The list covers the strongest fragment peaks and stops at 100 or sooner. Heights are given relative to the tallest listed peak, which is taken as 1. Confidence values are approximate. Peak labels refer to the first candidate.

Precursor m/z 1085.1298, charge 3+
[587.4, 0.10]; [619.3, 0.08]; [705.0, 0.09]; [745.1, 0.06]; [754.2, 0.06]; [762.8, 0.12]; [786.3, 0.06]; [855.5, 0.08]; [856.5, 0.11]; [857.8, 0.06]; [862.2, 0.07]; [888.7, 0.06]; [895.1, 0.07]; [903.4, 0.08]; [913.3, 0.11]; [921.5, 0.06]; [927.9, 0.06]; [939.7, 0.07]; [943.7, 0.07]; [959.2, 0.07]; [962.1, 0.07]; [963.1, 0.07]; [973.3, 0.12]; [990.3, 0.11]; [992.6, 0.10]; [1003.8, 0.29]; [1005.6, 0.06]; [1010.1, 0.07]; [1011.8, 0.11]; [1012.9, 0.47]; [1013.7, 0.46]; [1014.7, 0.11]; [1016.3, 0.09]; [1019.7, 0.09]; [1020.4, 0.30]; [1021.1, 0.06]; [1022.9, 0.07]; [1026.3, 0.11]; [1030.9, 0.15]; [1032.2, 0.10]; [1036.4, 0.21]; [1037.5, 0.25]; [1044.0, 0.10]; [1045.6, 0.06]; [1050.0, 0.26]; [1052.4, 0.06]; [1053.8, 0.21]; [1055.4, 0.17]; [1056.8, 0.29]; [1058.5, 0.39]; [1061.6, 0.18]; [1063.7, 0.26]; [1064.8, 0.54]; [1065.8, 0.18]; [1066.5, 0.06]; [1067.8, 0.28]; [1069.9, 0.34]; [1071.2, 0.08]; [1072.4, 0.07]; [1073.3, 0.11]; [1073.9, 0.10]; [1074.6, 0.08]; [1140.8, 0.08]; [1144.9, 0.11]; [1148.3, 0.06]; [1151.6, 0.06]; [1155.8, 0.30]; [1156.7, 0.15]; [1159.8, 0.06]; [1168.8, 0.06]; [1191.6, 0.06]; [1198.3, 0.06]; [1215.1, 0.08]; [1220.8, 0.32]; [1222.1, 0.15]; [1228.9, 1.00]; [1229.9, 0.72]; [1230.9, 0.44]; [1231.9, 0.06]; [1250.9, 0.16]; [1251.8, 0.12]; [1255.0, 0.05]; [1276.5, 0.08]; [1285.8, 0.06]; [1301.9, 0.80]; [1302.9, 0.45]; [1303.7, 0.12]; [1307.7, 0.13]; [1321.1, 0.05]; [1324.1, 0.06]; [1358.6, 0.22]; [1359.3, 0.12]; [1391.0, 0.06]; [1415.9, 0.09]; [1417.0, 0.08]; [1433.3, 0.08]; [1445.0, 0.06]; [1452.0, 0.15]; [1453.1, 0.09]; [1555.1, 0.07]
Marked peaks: -
Interpretation: not identified
Measured neutral mass: 3252.368 Da

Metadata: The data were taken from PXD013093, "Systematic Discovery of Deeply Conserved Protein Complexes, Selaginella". In terms of species, the sample is from Selaginella moellendorffii. Recorded for this sample: run type: fraction series; material: green tissue; extract: native protein extract, size exclusion chromatography; fraction: SEC fraction 12. Proteins were cut into peptides with trypsin. Recorded on Orbitrap Fusion Lumos. Expect fragment mass errors of up to 0.5 m/z.